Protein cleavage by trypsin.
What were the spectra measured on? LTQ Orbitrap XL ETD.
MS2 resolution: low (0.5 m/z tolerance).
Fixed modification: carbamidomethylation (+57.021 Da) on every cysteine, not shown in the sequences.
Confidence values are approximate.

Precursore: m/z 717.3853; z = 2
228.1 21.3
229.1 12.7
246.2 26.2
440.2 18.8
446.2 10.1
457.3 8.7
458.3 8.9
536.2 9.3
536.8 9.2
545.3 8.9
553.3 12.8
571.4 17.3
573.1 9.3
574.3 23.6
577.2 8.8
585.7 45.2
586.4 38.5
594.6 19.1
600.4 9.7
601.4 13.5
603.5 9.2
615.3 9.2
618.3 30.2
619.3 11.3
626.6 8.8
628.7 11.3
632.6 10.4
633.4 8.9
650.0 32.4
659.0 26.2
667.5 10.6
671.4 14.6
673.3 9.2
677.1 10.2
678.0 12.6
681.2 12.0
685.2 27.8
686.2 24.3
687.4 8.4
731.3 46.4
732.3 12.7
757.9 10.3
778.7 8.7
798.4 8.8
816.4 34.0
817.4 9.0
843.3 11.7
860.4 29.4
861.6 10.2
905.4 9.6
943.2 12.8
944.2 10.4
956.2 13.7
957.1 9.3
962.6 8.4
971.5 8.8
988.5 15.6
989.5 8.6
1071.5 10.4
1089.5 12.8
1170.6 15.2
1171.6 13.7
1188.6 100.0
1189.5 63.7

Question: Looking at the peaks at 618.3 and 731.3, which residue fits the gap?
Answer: Observed 113.0, residue mass 113.1, matched to leucine or isoleucine (L/I).

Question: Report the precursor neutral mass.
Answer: From (m/z − 1.00728) × 2 we get 1432.756 Da.

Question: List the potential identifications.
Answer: VQLNYLEQTVQV 0.99

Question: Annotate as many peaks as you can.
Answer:
- b10, 1188.6
- b10 isotope, 1189.5
- b6, 731.3
- y7, 816.4
- b5, 618.3
- b7, 860.4
- y2, 246.2
- y5, 574.3
- b2, 228.1
- b8, 988.5
- b10-H2O, 1170.6
- b9, 1089.5
- b6 isotope, 732.3
- b5 isotope, 619.3
- b9-H2O, 1071.5
- b7 isotope, 861.6
- y4, 446.2
- y7 isotope, 817.4
- y7-H2O, 798.4
- b8-NH3, 971.5
- b8 isotope, 989.5

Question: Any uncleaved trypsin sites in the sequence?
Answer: The peptide contains none.

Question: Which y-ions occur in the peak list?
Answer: y2, y4, y5 and y7.

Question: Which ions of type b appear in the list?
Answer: b2, b5, b6, b7, b8, b9 and b10.